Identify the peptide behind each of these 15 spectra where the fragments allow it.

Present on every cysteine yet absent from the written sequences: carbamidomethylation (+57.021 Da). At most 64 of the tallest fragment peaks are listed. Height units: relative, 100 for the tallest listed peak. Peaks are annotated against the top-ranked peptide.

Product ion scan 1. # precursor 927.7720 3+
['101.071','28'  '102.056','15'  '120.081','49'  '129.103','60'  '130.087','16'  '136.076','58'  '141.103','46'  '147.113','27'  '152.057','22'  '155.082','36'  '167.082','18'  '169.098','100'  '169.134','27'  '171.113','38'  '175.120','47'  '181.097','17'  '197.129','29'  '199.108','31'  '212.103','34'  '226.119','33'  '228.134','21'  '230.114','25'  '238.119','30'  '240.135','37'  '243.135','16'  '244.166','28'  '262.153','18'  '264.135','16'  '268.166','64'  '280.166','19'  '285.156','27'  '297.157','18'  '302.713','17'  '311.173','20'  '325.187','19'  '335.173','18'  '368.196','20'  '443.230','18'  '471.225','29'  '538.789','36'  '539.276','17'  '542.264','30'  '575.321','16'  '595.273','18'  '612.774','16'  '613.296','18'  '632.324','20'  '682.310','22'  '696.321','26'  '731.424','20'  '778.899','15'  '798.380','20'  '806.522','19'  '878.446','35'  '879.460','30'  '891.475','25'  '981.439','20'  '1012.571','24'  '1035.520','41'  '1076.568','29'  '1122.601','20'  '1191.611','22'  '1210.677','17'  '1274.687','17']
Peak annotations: 147.113 is y1, 595.273 is y5, 696.321 is y6, 1076.568 is y10, 538.789 is y10^2, 1274.687 is y12, 228.134 is b2, 285.156 is b3, 129.103 is y1-H2O, 130.087 is y1-NH3, 632.324 is y6-CH4SO, 1012.571 is y10-CH4SO, 1210.677 is y12-CH4SO
Rank 1: LNGINS[+79.9663]PPAS[+79.9663]PNLAPTPGLLTSDM[+15.9949]VK as its M+1 isotope (confidence 0.80)

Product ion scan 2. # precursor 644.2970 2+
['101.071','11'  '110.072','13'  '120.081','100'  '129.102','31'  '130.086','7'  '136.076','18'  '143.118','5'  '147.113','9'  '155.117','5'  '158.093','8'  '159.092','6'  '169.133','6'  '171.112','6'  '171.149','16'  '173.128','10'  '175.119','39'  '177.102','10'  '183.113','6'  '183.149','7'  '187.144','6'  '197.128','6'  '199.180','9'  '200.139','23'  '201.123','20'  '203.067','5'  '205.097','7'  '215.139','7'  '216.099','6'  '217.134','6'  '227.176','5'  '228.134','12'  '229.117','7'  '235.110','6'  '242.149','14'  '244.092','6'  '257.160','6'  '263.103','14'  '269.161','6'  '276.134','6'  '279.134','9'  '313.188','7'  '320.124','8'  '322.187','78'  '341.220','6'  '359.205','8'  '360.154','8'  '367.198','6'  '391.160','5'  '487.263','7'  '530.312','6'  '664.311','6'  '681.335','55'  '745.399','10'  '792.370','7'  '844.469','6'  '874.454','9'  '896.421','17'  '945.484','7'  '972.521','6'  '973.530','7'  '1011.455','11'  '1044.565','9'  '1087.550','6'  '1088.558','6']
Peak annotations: 175.119 is y1, 322.187 is y2, 681.335 is y5, 896.421 is y7, 1011.455 is y8, 276.134 is b3, 391.160 is b4, 158.093 is y1-NH3, 664.311 is y5-NH3, 792.370 is y6-NH3, 101.071 is a2, 177.102 is internal-GF-CO, 203.067 is internal-DS, 205.097 is internal-GF, 216.099 is internal-SQ, 263.103 is internal-FD, 320.124 is internal-GFD, 360.154 is internal-PFD, 120.081 is immonium F
Rank 1: AGFDSQPFDFR as its M+1 isotope (confidence 0.99)
Molecular formula: C59H79N15O18
Protein match: sphinganine-1-phosphate aldolase (NCU06761, Q1K8S9)

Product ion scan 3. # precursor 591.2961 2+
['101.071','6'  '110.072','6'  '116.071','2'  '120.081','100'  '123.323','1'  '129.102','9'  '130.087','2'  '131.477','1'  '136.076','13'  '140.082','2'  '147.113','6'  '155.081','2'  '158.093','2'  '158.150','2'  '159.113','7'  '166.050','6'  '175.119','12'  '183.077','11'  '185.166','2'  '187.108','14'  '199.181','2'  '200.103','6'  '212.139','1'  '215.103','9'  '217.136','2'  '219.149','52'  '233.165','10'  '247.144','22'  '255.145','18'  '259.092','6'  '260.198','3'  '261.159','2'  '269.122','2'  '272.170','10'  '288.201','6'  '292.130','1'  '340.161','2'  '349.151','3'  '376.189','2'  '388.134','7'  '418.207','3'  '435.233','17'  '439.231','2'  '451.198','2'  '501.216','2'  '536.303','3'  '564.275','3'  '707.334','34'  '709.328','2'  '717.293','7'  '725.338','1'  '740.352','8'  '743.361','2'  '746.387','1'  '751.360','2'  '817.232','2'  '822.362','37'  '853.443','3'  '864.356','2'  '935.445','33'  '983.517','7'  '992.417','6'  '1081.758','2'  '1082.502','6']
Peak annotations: 175.119 is y1, 272.170 is y2, 435.233 is y3, 564.275 is y4, 707.334 is y5, 822.362 is y6, 935.445 is y7, 1082.502 is y8, 247.144 is b2, 158.093 is y1-NH3, 255.145 is y2-NH3, 418.207 is y3-NH3, 219.149 is a2, 233.165 is internal-FI-CO, 259.092 is internal-DE[+14.0157], 261.159 is internal-FI, 388.134 is internal-DE[+14.0157]E, 501.216 is internal-IDE[+14.0157]E, 120.081 is immonium F, 136.076 is immonium Y
Rank 1: VFIDE[+14.0157]EYPR (confidence 0.85)
Molecular formula: C55H80N12O17
Protein match: 5-methyltetrahydropteroyltriglutamate--homocysteine S-methyltransferase (met-8, Q1K5P6)

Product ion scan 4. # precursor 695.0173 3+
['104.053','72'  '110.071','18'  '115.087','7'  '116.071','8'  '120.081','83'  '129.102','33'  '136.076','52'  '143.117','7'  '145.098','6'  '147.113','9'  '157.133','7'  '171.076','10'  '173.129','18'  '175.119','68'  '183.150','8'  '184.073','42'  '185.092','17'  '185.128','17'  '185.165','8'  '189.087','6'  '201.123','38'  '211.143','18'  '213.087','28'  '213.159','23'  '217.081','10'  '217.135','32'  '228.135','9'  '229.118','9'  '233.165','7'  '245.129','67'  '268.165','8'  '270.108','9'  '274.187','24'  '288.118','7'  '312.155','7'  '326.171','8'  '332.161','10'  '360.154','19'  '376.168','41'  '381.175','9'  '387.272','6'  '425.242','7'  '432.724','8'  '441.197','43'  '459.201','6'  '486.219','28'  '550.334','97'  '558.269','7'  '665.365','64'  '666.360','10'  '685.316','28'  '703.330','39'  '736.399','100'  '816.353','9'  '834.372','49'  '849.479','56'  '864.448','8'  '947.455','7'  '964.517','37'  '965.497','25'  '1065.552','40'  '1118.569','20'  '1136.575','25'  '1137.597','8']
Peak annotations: none made
Rank 1: unassigned

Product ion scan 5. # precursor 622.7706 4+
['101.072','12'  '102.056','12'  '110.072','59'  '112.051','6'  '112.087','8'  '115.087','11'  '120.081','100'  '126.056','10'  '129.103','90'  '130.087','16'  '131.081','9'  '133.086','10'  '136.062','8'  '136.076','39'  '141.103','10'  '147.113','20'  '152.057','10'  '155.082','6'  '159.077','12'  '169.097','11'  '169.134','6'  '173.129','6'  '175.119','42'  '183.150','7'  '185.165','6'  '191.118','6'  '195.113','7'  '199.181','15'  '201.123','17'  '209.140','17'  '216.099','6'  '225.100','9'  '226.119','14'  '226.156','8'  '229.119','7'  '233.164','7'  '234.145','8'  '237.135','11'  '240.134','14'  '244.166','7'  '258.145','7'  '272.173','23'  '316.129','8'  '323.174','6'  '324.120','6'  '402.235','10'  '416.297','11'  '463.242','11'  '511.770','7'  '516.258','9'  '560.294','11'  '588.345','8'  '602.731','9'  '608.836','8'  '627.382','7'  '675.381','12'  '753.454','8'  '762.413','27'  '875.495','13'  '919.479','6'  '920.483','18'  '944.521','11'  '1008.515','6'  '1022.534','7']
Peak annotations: 175.119 is y1, 416.297 is y3, 588.345 is y5, 675.381 is y6, 762.413 is y7, 875.495 is y8, 159.077 is b2, 216.099 is b3, 602.731 is b13-H3PO4^2, 131.081 is a2, 110.072 is immonium H, 112.087 is immonium R-NH3, 120.081 is immonium F, 136.076 is immonium Y
Rank 1: TGGS[+79.9663]SGHDHVGDDYFLSSGDKIR as its M+1 isotope (confidence 0.40); or TGGSS[+79.9663]GHDHVGDDYFLSSGDKIR as its M+1 isotope (confidence 0.40); or TGGSSGHDHVGDDY[+79.9663]FLSSGDKIR as its M+1 isotope (confidence 0.10)
Localization is not certain.
Protein match: Phytanoyl-CoA dioxygenase (NCU04228, Q1K6U5)

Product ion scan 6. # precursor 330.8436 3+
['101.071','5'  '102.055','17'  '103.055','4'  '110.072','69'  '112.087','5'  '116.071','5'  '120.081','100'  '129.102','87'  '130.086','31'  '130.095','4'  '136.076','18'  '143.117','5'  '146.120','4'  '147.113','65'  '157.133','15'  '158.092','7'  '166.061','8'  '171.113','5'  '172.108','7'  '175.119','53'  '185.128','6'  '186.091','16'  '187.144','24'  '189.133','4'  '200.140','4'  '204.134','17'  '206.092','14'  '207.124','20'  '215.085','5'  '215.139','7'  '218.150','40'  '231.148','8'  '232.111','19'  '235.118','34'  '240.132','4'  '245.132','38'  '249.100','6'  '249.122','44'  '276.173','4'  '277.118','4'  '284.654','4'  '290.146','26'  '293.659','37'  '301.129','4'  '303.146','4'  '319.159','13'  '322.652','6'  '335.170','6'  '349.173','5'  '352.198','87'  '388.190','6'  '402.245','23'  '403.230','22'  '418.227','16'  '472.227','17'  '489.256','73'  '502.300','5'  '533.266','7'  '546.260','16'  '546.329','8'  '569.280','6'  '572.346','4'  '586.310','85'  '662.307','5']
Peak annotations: 189.133 is y1, 352.198 is y2, 489.256 is y3, 245.132 is y3^2, 586.310 is y4, 293.659 is y4^2, 276.173 is b2, 172.108 is y1-NH3, 335.170 is y2-NH3, 472.227 is y3-NH3, 569.280 is y4-NH3, 349.173 is y5-H2O^2, 388.190 is b3-NH3, 207.124 is internal-PH-CO, 235.118 is internal-PH, 249.122 is internal-FE-CO, 277.118 is internal-FE, 301.129 is internal-HY, 102.055 is immonium E, 110.072 is immonium H, 120.081 is immonium F, 136.076 is immonium Y
Rank 1: KFEPHYR[+14.0157] (confidence 0.35)

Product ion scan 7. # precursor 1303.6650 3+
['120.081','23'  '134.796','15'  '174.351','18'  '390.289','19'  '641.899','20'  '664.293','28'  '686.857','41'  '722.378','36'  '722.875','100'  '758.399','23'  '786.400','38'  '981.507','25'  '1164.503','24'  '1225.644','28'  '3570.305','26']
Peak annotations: 664.293 is y5, 981.507 is b10, 1225.644 is b12, 120.081 is immonium F
Rank 1: FPAPVLGPMAPFFAAGLVIAYGIN[+0.9840]SLQGALMQSDEWK as its M+1 isotope (confidence 0.25); or FPAPVLGPMAPFFAAGLVIAYGINSLQGALMQSDEWK as its M+2 isotope (confidence 0.20); or FPAPVLGPMAPFFAAGLVIAYGINSLQ[+0.9840]GALMQSDEWK as its M+1 isotope (confidence 0.05); or FPAPVLGPMAPFFAAGLVIAYGINSLQGALMQ[+0.9840]SDEWK as its M+1 isotope (confidence 0.05)
A deamidated peptide is hard to tell from a heavier isotope of the unmodified one.

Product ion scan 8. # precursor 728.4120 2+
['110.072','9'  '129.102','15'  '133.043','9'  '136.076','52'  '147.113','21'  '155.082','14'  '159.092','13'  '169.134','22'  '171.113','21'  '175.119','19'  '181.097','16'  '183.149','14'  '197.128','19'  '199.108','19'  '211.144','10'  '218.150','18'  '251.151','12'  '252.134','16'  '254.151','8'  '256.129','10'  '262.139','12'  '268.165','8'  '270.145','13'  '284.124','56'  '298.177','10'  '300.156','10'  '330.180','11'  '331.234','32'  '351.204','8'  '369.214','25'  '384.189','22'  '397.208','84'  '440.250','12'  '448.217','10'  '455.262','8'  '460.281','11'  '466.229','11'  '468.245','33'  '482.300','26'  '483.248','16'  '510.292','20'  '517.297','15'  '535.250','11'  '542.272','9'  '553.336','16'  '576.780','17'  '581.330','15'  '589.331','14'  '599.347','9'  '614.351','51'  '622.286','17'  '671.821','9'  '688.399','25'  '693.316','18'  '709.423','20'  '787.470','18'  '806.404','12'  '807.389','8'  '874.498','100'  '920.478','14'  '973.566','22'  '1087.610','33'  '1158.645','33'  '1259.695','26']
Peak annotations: none made
Rank 1: unassigned

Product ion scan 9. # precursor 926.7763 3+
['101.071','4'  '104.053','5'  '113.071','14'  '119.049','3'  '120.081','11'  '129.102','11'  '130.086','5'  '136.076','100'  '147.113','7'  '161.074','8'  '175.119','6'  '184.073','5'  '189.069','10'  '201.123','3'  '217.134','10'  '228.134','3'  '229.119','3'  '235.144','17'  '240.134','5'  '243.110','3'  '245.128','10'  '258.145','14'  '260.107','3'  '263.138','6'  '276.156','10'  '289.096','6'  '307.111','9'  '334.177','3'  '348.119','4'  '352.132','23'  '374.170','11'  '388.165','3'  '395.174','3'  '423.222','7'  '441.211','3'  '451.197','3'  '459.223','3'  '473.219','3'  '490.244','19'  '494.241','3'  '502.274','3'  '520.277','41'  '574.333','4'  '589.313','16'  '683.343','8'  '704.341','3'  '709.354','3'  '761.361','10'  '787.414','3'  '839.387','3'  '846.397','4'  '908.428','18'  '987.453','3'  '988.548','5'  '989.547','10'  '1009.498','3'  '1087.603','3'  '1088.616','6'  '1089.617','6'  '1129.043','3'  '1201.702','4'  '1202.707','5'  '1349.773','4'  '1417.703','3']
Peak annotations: 147.113 is y1, 276.156 is y2, 423.222 is y3, 520.277 is y4, 683.343 is y5, 846.397 is y6, 1417.703 is y11, 709.354 is y11^2, 787.414 is y12^2, 189.069 is b2, 352.132 is b3, 451.197 is b4, 129.102 is y1-H2O, 130.086 is y1-NH3, 258.145 is y2-H2O, 502.274 is y4-H2O, 161.074 is a2, 217.134 is internal-PF-CO, 235.144 is internal-YV-CO, 245.128 is internal-PF, 263.138 is internal-YV, 334.177 is internal-YVA, 374.170 is internal-PFE, 459.223 is internal-PPYT, 101.071 is immonium Q, 104.053 is immonium M, 120.081 is immonium F, 136.076 is immonium Y
Rank 1: GMYVAMEQFFRPPYTIYYPFEK as its M+1 isotope (confidence 0.85); or GMYVAMEQ[+0.9840]FFRPPYTIYYPFEK (confidence 0.10)
A deamidated peptide is hard to tell from a heavier isotope of the unmodified one.
Molecular formula: C135H185N27O33S2
Protein match: NADH-ubiquinone oxidoreductase 23 kDa subunit, mitochondrial (nuo21.3c, Q12644)

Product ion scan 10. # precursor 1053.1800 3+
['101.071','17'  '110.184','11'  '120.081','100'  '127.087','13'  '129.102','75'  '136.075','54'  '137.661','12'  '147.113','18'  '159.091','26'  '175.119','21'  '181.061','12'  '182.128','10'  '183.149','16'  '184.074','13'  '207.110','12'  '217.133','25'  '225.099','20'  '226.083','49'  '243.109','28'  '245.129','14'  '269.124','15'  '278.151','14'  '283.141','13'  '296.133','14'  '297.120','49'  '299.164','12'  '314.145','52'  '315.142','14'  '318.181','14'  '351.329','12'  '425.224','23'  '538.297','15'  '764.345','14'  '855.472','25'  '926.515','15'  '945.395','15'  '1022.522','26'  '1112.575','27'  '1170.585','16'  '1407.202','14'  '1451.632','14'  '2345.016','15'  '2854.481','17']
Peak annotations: 147.113 is y1, 278.151 is y2, 425.224 is y3, 538.297 is y4, 855.472 is y7, 926.515 is y8, 1112.575 is y9, 243.109 is b2, 314.145 is b3, 129.102 is y1-H2O, 225.099 is b2-H2O, 226.083 is b2-NH3, 296.133 is b3-H2O, 297.120 is b3-NH3, 945.395 is b9-NH3, 101.071 is a1, 217.133 is internal-PF-CO, 245.129 is internal-PF, 315.142 is internal-WAG, 318.181 is internal-GFL, 120.081 is immonium F, 136.075 is immonium Y, 159.091 is immonium W
Rank 1: QNAAGPFFEGDKVSYADFVWAGFLLFMK as its M+2 isotope (confidence 0.90)
Molecular formula: C152H211N33O39S
Protein match: Uncharacterized protein (NCU02888, Q7SHL6)

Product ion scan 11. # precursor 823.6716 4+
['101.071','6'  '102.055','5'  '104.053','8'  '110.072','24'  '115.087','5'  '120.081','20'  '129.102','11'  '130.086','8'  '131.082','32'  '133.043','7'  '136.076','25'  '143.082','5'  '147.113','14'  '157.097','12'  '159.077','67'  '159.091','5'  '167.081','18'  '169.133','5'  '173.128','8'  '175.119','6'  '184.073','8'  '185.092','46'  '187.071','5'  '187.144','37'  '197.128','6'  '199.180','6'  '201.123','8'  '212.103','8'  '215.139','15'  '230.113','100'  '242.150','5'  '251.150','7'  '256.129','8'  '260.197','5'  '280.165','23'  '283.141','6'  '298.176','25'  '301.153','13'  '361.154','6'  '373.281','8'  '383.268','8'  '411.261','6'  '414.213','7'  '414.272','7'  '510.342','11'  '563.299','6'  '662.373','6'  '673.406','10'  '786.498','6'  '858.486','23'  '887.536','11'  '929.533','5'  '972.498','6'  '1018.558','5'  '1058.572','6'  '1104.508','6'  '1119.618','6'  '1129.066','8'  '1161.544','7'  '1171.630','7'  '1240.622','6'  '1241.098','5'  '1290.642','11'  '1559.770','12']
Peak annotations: 147.113 is y1, 260.197 is y2, 373.281 is y3, 187.144 is y3^2, 510.342 is y4, 673.406 is y5, 786.498 is y6, 887.536 is y7, 1018.558 is y8, 1119.618 is y9, 1290.642 is y23^2, 159.077 is b2, 230.113 is b3, 301.153 is b4, 972.498 is b10, 129.102 is y1-H2O, 130.086 is y1-NH3, 212.103 is b3-H2O, 283.141 is b4-H2O, 131.082 is a2, 115.087 is internal-AA-CO, 143.082 is internal-AA, 157.097 is internal-PS-CO, 167.081 is internal-PS-H2O, 173.128 is internal-SL-CO, 185.092 is internal-PS, 187.071 is internal-GE, 197.128 is internal-LT-H2O, 201.123 is internal-SL, 215.139 is internal-LT, 251.150 is internal-HL, 256.129 is internal-APS, 280.165 is internal-PSL-H2O, 298.176 is internal-PSL, 361.154 is internal-CSI, 411.261 is internal-PSLL, 414.213 is internal-LYH, 102.055 is immonium E, 104.053 is immonium M, 110.072 is immonium H, 133.043 is immonium C(cam), 136.076 is immonium Y
Rank 1: SAAAPSLLTCSIRPSGIMGEGDTMTLYHLIK as its M+1 isotope (confidence 0.90)
Molecular formula: C142H236N38O45S3
Protein match: Sterol-4-alpha-carboxylate 3-dehydrogenase ERG26, decarboxylating (NCU02693, Q7SH36)

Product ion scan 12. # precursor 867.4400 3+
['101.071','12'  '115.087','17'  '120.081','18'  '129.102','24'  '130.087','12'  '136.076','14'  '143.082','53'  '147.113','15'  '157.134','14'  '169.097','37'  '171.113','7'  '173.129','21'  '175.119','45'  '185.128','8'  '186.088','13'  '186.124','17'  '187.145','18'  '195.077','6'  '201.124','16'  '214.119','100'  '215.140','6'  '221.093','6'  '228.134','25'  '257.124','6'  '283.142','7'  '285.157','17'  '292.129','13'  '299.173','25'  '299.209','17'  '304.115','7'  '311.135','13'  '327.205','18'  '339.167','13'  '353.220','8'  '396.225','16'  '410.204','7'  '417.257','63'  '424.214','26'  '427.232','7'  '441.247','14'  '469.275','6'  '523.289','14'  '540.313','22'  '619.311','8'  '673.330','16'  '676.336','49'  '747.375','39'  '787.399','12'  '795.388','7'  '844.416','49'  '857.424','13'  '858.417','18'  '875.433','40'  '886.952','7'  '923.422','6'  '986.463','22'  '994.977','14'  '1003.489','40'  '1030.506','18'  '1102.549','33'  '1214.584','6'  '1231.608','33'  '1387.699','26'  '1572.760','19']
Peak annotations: 175.119 is y1, 417.257 is y4, 619.311 is y6, 676.336 is y7, 747.375 is y8, 875.433 is y9, 1003.489 is y10, 1102.549 is y11, 1231.608 is y12, 1387.699 is y14, 1572.760 is y16, 886.952 is y18^2, 994.977 is y20^2, 1030.506 is y21^2, 143.082 is b2, 214.119 is b3, 327.205 is b4, 441.247 is b5, 540.313 is b6, 857.424 is y9-H2O, 858.417 is y9-NH3, 986.463 is y10-NH3, 1214.584 is y12-NH3, 424.214 is b5-NH3, 523.289 is b6-NH3, 115.087 is a2, 186.124 is a3, 299.209 is a4, 157.134 is internal-AL-CO, 171.113 is internal-VA, 173.129 is internal-SL-CO, 185.128 is internal-AL, 186.088 is internal-GQ, 201.124 is internal-SL, 228.134 is internal-LN, 257.124 is internal-QQ, 285.157 is internal-NVA, 299.173 is internal-ALN, 304.115 is internal-SES, 427.232 is internal-VQQA, 101.071 is immonium Q
Rank 1: AAALNVASESLGQGVEVQQAGSDGGKR as its M+1 isotope (confidence 0.99)
Molecular formula: C106H179N35O41
Protein match: Actin binding protein (NCU10073, Q7S016)

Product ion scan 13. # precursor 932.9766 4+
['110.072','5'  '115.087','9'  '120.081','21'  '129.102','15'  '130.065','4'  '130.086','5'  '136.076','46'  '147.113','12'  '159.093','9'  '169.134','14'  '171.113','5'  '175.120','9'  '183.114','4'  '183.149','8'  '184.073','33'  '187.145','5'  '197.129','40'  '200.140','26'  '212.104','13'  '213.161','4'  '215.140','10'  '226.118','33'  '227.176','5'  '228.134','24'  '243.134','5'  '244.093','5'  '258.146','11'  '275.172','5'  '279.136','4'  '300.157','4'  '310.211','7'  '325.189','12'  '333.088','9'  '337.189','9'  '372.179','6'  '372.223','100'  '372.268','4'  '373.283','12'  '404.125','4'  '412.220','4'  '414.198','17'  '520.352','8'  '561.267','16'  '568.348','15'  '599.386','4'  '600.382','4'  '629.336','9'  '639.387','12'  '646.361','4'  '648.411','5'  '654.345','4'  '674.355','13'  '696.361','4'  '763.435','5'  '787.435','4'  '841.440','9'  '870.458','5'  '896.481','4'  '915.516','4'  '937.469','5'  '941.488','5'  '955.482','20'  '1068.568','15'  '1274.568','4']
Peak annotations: 147.113 is y1, 275.172 is y2, 372.223 is y3, 568.348 is y5, 639.387 is y6, 841.440 is y8, 955.482 is y9, 1068.568 is y10, 228.134 is b2, 414.198 is b4, 870.458 is b8, 941.488 is b9, 129.102 is y1-H2O, 130.086 is y1-NH3, 258.146 is y2-NH3, 412.220 is y8-H2O^2, 937.469 is y9-H2O, 200.140 is a2, 169.134 is internal-PV-CO, 171.113 is internal-IG, 187.145 is internal-IT-CO, 197.129 is internal-PV, 212.104 is internal-PN, 215.140 is internal-IT, 226.118 is internal-PQ, 227.176 is internal-LL, 243.134 is internal-EI, 300.157 is internal-IGE, 325.189 is internal-PNL, 333.088 is internal-GCD, 372.179 is internal-LEE, 404.125 is internal-AGCD, 696.361 is internal-PNLLEE, 136.076 is immonium Y
Rank 1: NIGEITELAGCDYLTISPNLLEELLNSDAPVPQK as its M+2 isotope (confidence 0.80); or NIGEITELAGCDYLTISPN[+0.9840]LLEELLNSDAPVPQK as its M+1 isotope (confidence 0.10)
A deamidated peptide is hard to tell from a heavier isotope of the unmodified one.
Protein match: Transaldolase (NCU02136, Q7SE40)

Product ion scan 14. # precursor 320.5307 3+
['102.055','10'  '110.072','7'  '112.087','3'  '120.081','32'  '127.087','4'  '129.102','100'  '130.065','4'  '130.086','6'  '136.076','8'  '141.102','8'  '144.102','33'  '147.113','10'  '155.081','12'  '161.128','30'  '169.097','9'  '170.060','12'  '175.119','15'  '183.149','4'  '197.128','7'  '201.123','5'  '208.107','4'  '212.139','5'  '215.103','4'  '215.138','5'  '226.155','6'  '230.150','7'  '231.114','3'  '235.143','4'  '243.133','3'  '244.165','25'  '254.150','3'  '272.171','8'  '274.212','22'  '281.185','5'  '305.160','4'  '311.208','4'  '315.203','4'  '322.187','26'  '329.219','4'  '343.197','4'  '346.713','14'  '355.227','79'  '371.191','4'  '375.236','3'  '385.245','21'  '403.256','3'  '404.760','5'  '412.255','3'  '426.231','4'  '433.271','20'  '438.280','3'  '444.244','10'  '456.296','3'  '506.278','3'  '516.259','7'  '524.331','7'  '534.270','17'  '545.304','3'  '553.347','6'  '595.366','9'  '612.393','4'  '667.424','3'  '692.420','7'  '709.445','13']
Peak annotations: none made
Rank 1: none found

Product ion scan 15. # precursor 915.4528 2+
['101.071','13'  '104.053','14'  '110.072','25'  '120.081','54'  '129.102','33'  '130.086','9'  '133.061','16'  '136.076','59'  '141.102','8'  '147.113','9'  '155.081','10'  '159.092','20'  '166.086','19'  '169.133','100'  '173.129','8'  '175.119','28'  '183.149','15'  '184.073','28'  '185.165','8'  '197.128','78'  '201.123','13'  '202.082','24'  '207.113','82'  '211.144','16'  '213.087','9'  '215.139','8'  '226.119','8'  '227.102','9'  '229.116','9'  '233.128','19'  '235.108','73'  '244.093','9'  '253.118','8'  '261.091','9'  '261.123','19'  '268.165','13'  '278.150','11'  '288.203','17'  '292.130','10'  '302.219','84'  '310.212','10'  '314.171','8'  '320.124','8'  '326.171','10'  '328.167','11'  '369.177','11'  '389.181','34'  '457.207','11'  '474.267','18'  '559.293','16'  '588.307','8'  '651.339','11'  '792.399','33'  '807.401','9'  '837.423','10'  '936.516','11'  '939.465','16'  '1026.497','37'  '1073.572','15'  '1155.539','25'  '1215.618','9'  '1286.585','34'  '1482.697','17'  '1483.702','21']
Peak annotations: none made
Rank 1: none found

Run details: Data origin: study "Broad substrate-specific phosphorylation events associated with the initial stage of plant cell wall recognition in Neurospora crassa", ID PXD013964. The sample was obtained from Neurospora crassa. Digestion of the proteins employed trypsin. The measurements were made on Q Exactive.